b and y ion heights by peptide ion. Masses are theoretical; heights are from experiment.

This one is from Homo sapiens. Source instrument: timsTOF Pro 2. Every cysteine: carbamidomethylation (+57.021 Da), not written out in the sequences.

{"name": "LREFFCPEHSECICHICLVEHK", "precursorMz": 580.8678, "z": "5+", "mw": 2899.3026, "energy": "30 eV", "ions": [[270.192, 45.02, "b(2)"], [284.172, 37.43, "y(2)"], [393.202, 63.13, "y(6)^2"], [399.235, 46.78, "b(3)"], [413.214, 30.42, "y(3)"], [427.205, 32.74, "b(6)^2"], [512.283, 29.83, "y(4)"], [518.274, 28.08, "y(8)^2"], [546.303, 100.00, "b(4)"], [608.782, 28.08, "b(9)^2"], [652.298, 28.08, "b(10)^2"], [693.372, 40.36, "b(5)"], [716.819, 63.72, "b(11)^2"], [734.846, 57.32, "y(11)^2"], [785.397, 59.08, "y(6)"], [853.403, 38.01, "b(6)"], [898.482, 38.60, "y(7)"], [911.413, 35.67, "y(14)^2"], [1035.540, 47.36, "y(8)"], [1079.498, 34.50, "b(8)"], [1195.571, 22.22, "y(9)"]]}

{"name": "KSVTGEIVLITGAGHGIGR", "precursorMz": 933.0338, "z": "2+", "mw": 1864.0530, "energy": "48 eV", "ions": [[232.140, 14.48, "y(2)"], [402.246, 69.73, "y(4)"], [596.326, 100.00, "y(6)"], [602.314, 84.23, "b(6)"], [715.398, 81.59, "b(7)"], [724.385, 85.55, "y(8)"], [814.467, 28.96, "b(8)"], [825.433, 42.11, "y(9)"], [938.517, 55.27, "y(10)"], [1051.601, 64.45, "y(11)"], [1141.683, 48.68, "b(11)"], [1150.669, 67.09, "y(12)"], [1263.753, 13.16, "y(13)"]]}

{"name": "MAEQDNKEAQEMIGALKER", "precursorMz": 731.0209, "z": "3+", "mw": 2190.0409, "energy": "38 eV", "ions": [[203.085, 64.79, "b(2)"], [332.127, 56.79, "b(3)"], [337.203, 75.98, "y(6)^2"], [432.257, 63.18, "y(3)"], [460.186, 50.39, "b(4)"], [545.341, 75.98, "y(4)"], [573.248, 53.61, "b(10)^2"], [575.213, 56.79, "b(5)"], [616.378, 11.20, "y(5)"], [637.770, 96.00, "b(11)^2"], [673.399, 100.00, "y(6)"], [703.290, 87.21, "b(12)^2"], [751.903, 79.20, "y(13)^2"], [786.483, 56.01, "y(7)"], [808.925, 48.80, "y(14)^2"], [866.438, 60.79, "y(15)^2"], [917.524, 15.20, "y(8)"], [930.468, 65.58, "y(16)^2"], [994.989, 56.01, "y(17)^2"], [1017.431, 54.39, "b(9)"], [1030.507, 54.39, "y(18)^2"], [1046.566, 48.00, "y(9)"], [1145.489, 40.80, "b(10)"], [1174.625, 52.00, "y(10)"], [1245.662, 26.39, "y(11)"], [1274.532, 35.21, "b(11)"], [1405.572, 52.00, "b(12)"]]}

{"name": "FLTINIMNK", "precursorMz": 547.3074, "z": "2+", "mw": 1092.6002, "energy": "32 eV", "ions": [[261.156, 42.58, "y(2)"], [392.196, 68.41, "y(3)"], [505.280, 32.91, "y(4)"], [619.323, 39.36, "y(5)"], [702.419, 43.24, "b(6)"], [732.407, 28.39, "y(6)"], [833.455, 79.98, "y(7)"], [833.459, 100.00, "b(7)"], [946.539, 43.87, "y(8)"]]}

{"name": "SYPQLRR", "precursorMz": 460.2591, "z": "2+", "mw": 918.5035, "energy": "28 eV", "ions": [[251.103, 36.21, "b(2)"], [331.220, 51.90, "y(2)"], [572.363, 58.40, "y(4)"], [669.415, 100.00, "y(5)"], [745.399, 52.98, "b(6)"]]}

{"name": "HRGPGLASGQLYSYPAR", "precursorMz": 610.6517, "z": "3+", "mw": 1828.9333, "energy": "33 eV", "ions": [[246.156, 14.21, "y(2)"], [253.135, 47.90, "b(5)^2"], [309.677, 86.33, "b(6)^2"], [343.209, 45.80, "y(3)"], [345.196, 52.10, "b(7)^2"], [378.687, 46.85, "y(6)^2"], [388.712, 39.99, "b(8)^2"], [481.252, 100.00, "b(10)^2"], [505.263, 37.89, "b(5)"], [506.272, 87.35, "y(4)"], [537.794, 49.46, "b(11)^2"], [593.304, 5.26, "y(5)"], [618.347, 38.43, "b(6)"], [619.325, 28.42, "b(12)^2"], [663.346, 4.74, "y(12)^2"], [689.384, 33.15, "b(7)"], [756.367, 89.45, "y(6)"], [776.416, 12.63, "b(8)"], [833.438, 28.96, "b(9)"], [869.452, 33.15, "y(7)"], [961.496, 25.27, "b(10)"], [997.510, 11.58, "y(8)"], [1054.532, 11.05, "y(9)"], [1074.580, 32.10, "b(11)"], [1141.564, 24.21, "y(10)"], [1212.601, 28.42, "y(11)"]]}

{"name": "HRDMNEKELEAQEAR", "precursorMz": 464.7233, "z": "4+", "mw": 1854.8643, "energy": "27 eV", "ions": [[246.156, 71.63, "y(2)"], [252.132, 100.00, "y(4)^2"], [294.167, 38.06, "b(2)"], [327.642, 94.19, "b(5)^2"], [375.199, 24.51, "y(3)"], [392.164, 72.27, "b(6)^2"], [409.194, 32.91, "b(3)"], [456.211, 86.47, "b(7)^2"], [503.257, 56.79, "y(4)"], [520.733, 70.31, "b(8)^2"], [540.235, 36.77, "b(4)"], [574.294, 70.31, "y(5)"], [577.275, 35.47, "b(9)^2"], [641.796, 43.24, "b(10)^2"], [654.278, 56.79, "b(5)"], [677.314, 57.42, "b(11)^2"], [703.337, 39.99, "y(6)"], [724.346, 55.47, "y(12)^2"], [783.320, 45.80, "b(6)"], [816.421, 69.04, "y(7)"], [911.415, 36.13, "b(7)"]]}

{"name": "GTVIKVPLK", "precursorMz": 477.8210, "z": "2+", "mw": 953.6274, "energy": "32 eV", "ions": [[260.197, 30.62, "y(2)"], [357.250, 64.31, "y(3)"], [456.318, 50.00, "y(4)"], [584.413, 100.00, "y(5)"], [598.392, 81.64, "b(6)"], [695.445, 65.28, "b(7)"], [697.497, 53.08, "y(6)"], [796.565, 56.10, "y(7)"]]}

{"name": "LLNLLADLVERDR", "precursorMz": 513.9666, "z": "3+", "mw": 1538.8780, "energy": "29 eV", "ions": [[290.146, 35.25, "y(2)"], [341.218, 30.91, "b(3)"], [394.225, 36.72, "y(6)^2"], [451.738, 62.79, "y(7)^2"], [454.302, 79.25, "b(4)"], [487.257, 46.39, "y(8)^2"], [543.799, 47.34, "y(9)^2"], [575.290, 4.35, "y(4)"], [600.341, 85.50, "y(10)^2"], [657.362, 100.00, "y(11)^2"], [713.904, 43.48, "y(12)^2"], [787.442, 10.63, "y(6)"], [902.469, 21.25, "y(7)"], [973.506, 39.14, "y(8)"]]}

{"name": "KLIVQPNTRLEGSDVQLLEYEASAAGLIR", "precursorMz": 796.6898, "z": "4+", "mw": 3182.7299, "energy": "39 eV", "ions": [[288.203, 40.89, "y(2)"], [355.270, 27.10, "b(3)"], [379.730, 36.94, "y(8)^2"], [401.287, 37.43, "y(3)"], [454.339, 34.47, "b(4)"], [458.309, 27.59, "y(4)"], [529.346, 70.95, "y(5)"], [582.397, 9.85, "b(5)"], [600.383, 55.18, "y(6)"], [646.888, 35.96, "b(11)^2"], [675.399, 52.20, "b(12)^2"], [687.415, 100.00, "y(7)"], [758.452, 67.97, "y(8)"], [767.417, 33.50, "y(14)^2"], [776.428, 40.41, "b(14)^2"], [825.962, 61.08, "b(15)^2"], [887.495, 49.76, "y(9)"], [889.992, 38.43, "b(16)^2"], [946.534, 96.04, "b(17)^2"], [1003.076, 55.18, "b(18)^2"], [1050.558, 10.84, "y(10)"], [1067.555, 20.20, "y(20)^2"], [1067.597, 50.73, "b(19)^2"], [1149.129, 32.03, "b(20)^2"], [1179.600, 22.17, "y(11)"]]}

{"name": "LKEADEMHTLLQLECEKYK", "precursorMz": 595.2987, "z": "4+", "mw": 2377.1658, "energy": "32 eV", "ions": [[242.186, 66.16, "b(2)"], [310.176, 52.93, "y(2)"], [364.176, 67.63, "y(5)^2"], [371.229, 61.77, "b(3)"], [438.271, 27.20, "y(3)"], [528.245, 66.89, "b(9)^2"], [557.293, 38.23, "b(5)"], [567.314, 21.33, "y(4)"], [584.787, 41.92, "b(10)^2"], [605.810, 60.30, "y(9)^2"], [641.329, 79.39, "b(11)^2"], [686.336, 31.62, "b(6)"], [705.358, 61.04, "b(12)^2"], [727.344, 78.66, "y(5)"], [781.406, 51.46, "y(12)^2"], [817.376, 47.07, "b(7)"], [826.422, 66.16, "b(14)^2"], [846.926, 31.62, "y(13)^2"], [856.387, 100.00, "y(6)"], [906.437, 38.23, "b(15)^2"], [954.435, 33.81, "b(8)"], [969.471, 75.73, "y(7)"], [1004.479, 61.77, "y(16)^2"], [1055.483, 43.38, "b(9)"], [1097.530, 29.42, "y(8)"], [1168.567, 16.91, "b(10)"], [1424.745, 40.43, "y(11)"]]}

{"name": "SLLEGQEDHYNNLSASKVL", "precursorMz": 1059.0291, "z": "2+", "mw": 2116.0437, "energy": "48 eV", "ions": [[359.265, 57.42, "y(3)"], [443.250, 93.07, "b(4)"], [446.297, 90.09, "y(4)"], [517.334, 61.38, "y(5)"], [604.366, 54.44, "y(6)"], [628.330, 100.00, "b(6)"], [717.451, 24.76, "y(7)"], [757.373, 8.91, "b(7)"], [831.493, 36.65, "y(8)"], [872.400, 8.91, "b(8)"], [945.536, 39.60, "y(9)"], [1009.458, 76.22, "b(9)"], [1286.565, 38.62, "b(11)"], [1600.724, 54.44, "b(14)"], [1671.761, 58.40, "b(15)"], [1674.808, 9.90, "y(15)"]]}

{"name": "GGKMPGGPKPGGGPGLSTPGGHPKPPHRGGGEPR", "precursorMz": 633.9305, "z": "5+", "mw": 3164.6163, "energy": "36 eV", "ions": [[243.145, 32.67, "b(3)"], [272.172, 40.60, "y(2)"], [374.186, 29.71, "b(4)"], [454.245, 30.69, "b(10)^2"], [530.276, 48.51, "y(10)^2"], [539.777, 46.04, "b(13)^2"], [585.281, 18.32, "b(7)"], [594.323, 63.38, "y(11)^2"], [616.814, 61.38, "b(15)^2"], [642.850, 100.00, "y(12)^2"], [682.334, 39.60, "b(8)"], [711.379, 36.65, "y(13)^2"], [768.401, 47.02, "y(15)^2"], [816.927, 34.16, "y(16)^2"], [910.967, 34.16, "y(18)^2"]]}

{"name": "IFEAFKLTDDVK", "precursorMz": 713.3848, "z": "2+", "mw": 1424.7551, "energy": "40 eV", "ions": [[246.181, 64.55, "y(2)"], [261.160, 73.63, "b(2)"], [361.208, 70.02, "y(3)"], [390.202, 81.84, "b(3)"], [461.239, 94.53, "b(4)"], [476.235, 71.83, "y(4)"], [577.283, 78.17, "y(5)"], [608.308, 59.08, "b(5)"], [690.367, 48.19, "y(6)"], [736.403, 70.90, "b(6)"], [818.462, 77.29, "y(7)"], [849.487, 47.27, "b(7)"], [965.530, 50.00, "y(8)"], [1036.567, 52.73, "y(9)"], [1165.610, 20.00, "y(10)"], [1180.589, 100.00, "b(10)"], [1279.657, 32.74, "b(11)"], [1312.678, 45.46, "y(11)"]]}